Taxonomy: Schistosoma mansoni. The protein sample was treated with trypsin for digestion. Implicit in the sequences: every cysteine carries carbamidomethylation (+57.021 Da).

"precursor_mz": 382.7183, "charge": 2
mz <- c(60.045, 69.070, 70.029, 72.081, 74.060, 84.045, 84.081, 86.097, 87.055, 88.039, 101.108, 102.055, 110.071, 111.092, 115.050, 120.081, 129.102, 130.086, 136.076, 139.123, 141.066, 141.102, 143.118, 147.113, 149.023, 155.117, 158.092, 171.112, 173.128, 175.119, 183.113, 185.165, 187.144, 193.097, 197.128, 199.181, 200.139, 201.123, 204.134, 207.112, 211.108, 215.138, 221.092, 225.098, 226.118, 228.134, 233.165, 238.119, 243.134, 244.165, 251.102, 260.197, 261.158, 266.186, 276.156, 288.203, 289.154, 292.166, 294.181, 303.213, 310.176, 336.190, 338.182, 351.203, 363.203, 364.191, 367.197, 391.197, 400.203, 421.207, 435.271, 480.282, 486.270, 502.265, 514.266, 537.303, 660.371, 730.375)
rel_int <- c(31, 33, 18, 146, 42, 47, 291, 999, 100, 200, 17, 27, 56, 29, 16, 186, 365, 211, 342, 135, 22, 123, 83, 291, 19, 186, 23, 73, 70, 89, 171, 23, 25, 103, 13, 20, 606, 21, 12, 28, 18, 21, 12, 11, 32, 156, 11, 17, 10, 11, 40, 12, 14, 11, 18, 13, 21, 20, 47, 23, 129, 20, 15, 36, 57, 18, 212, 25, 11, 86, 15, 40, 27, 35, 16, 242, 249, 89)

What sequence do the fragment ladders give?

Neutral precursor mass: 763.422 Da, from m/z 382.7183 at charge 2+.

y ladder from the C-terminus, baseline water + proton = 19.018:
y1 147.113: +128.095 = K
y2 310.176: +163.063 = Y
y3 367.197: +57.021 = G
y4 480.282: +113.085 = L/I
y5 537.303: +57.021 = G
From the last y ion to the intact peptide (MH+): 227.13 = a gap consistent with A + R, or L/I + N, or Q + V

Putting the steps together: [227.13]GLGYK. This is not a full sequence. Leu and Ile weigh the same, so both are written L.

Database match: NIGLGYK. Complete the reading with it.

The gap of 227.13 is NI, calculated 227.127.
Its calculated mass is 763.423 Da, and the precursor gives 763.422.

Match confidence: near certain
Assigned peaks: 147.11 [y1 +K]; 310.18 [y2 +Y]; 367.20 [y3 +G]; 480.28 [y4 +L]; 537.30 [y5 +G]; 228.13 [b2 +NI]; 129.10 [y1-18]; 130.09 [y1-17]; 292.17 [y2-18]; 211.11 [b2-17]; 87.06 [a1]; 200.14 [a2]; 143.12 [int(IG-28)]; 171.11 [int(IG)]; 193.10 [int(GY-28)]; 221.09 [int(GY)]; 391.20 [int(GLGY)]; 84.08 [Imm-K-17]; 86.10 [Imm-L/I]; 101.11 [Imm-K]; 136.08 [Imm-Y]